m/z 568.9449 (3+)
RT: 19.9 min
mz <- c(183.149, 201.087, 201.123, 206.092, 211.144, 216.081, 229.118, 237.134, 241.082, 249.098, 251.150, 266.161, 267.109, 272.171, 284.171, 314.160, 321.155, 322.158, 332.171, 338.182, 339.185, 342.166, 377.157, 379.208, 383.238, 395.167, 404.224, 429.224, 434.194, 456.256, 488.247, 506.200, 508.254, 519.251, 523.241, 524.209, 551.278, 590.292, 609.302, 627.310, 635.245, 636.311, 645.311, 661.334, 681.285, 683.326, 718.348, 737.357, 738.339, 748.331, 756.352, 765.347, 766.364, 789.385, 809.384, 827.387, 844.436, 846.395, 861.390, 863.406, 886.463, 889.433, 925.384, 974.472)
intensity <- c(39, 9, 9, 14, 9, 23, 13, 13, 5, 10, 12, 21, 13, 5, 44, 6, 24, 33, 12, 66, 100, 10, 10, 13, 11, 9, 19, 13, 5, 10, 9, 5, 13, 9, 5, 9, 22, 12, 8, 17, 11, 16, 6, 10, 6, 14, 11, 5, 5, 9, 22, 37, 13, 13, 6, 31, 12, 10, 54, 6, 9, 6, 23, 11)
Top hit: LQHEQELAEEDVHK [99%]
Elemental formula: C72H113N21O27; Theoretical neutral mass: 1703.8115 Da; Mass error: +0.8 ppm; Bonds covered: 9 of 13; Observed mass: 1703.813 Da
Fragment ions: 284.171 (y2); 383.238 (y3); 627.310 (y5); 314.160 (y5^2); 756.352 (y6); 827.387 (y7); 379.208 (b3); 508.254 (b4); 636.311 (b5); 765.347 (b6); 266.161 (y2-18); 609.302 (y5-18); 738.339 (y6-18); 809.384 (y7-18); 590.292 (y10-18^2); 748.331 (b6-17); 737.357 (a6); 377.157 (QHE-18 internal); 395.167 (QHE internal); 524.209 (HEQE internal)

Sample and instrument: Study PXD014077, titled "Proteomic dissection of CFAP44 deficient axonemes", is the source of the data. The sample under study is from Leishmania mexicana MHOM/GT/2001/U1103. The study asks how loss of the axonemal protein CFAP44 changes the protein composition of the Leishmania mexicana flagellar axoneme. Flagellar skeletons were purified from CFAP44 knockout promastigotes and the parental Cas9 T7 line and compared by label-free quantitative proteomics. The sample: strain: MHOM/GT/2001/U1103 Cas9 T7; material: flagellar skeletons (axonemes) of promastigotes; genotype: parental (Cas9 T7); extract: detergent- and salt-insoluble flagellar skeleton fraction. The enzyme used for digestion was trypsin. The spectra come from Q Exactive, and fragmentation was by HCD.